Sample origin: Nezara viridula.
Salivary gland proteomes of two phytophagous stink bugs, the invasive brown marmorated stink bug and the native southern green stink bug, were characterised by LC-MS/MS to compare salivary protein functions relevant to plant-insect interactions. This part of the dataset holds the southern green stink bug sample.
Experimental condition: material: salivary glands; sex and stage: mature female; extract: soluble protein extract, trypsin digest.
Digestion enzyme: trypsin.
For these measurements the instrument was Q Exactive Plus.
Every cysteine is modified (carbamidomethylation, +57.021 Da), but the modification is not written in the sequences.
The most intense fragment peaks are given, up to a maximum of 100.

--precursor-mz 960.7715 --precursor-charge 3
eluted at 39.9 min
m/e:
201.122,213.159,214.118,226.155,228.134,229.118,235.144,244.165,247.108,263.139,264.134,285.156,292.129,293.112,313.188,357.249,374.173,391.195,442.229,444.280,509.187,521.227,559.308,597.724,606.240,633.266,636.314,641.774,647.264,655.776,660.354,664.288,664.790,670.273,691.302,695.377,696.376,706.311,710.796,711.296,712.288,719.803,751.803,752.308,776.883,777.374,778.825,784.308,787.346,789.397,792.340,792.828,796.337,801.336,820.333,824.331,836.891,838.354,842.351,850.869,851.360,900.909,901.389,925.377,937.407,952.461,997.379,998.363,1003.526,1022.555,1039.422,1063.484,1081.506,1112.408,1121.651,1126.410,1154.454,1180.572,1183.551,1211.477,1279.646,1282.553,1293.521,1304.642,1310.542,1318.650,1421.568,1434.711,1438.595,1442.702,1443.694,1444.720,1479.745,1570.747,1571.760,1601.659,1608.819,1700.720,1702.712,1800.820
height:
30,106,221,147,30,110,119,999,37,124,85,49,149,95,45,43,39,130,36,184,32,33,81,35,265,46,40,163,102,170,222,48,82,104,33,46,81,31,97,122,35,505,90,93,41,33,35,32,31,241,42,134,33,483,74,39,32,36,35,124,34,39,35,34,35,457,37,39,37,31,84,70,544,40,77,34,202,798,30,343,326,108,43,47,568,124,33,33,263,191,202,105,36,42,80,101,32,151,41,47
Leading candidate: VNVEGHCENDGVQYVVEYETDSIPK
Reliability: 0.99
Modified residues: only the fixed ones
Chemical formula: C123H186N32O46S
Calculated mass: 2879.2920 Da
Precursor mass error: +0.2 ppm
Share of listed intensity explained: 81%
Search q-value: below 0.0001
Protein match: Apolipophorin (NEZAVI_LOCUS2652, A0A9P0E3J0)
Residues: 1774-1798
Taxon: Nezara viridula
Order taken from the database: V1-N2, G5-H6, P24-K25
Explained peaks: 201.122 is internal SI, 214.118 is b2, 226.155 is y2-H2O, 228.134 is internal VQ, 229.118 is internal VE, 235.144 is internal YV-CO, 244.165 is y2, 263.139 is internal YV, 264.134 is internal QY-CO, 285.156 is internal GVQ, 292.129 is internal QY, 293.112 is internal EY, 313.188 is b3, 357.249 is y3, 391.195 is internal VQY, 442.229 is b4, 444.280 is y4, 509.187 is internal YETD, 521.227 is internal VEYE, 559.308 is y5, 597.724 is b11-NH3^2, 606.240 is b11^2, 636.314 is b6, 647.264 is b12-NH3^2, 655.776 is b12^2, 660.354 is y6, 710.796 is b13-H2O^2, 711.296 is b13-NH3^2, 719.803 is b13^2, 776.883 is y13-H2O^2, 777.374 is y13-NH3^2, 789.397 is y7, 792.828 is b14-NH3^2, 796.337 is b7, 801.336 is b14^2, 842.351 is b15-NH3^2, 850.869 is b15^2, 925.377 is b8, 952.461 is y8, 1039.422 is b9, 1063.484 is y9-H2O, 1081.506 is y9, 1154.454 is b10, 1180.572 is y10, 1211.477 is b11, 1279.646 is y11, 1282.553 is a12, 1293.521 is b12-NH3, 1310.542 is b12, 1421.568 is b13-NH3, 1438.595 is b13, 1442.702 is y12, 1443.694 is y12 iso1, 1570.747 is y13, 1601.659 is b14, 1700.720 is b15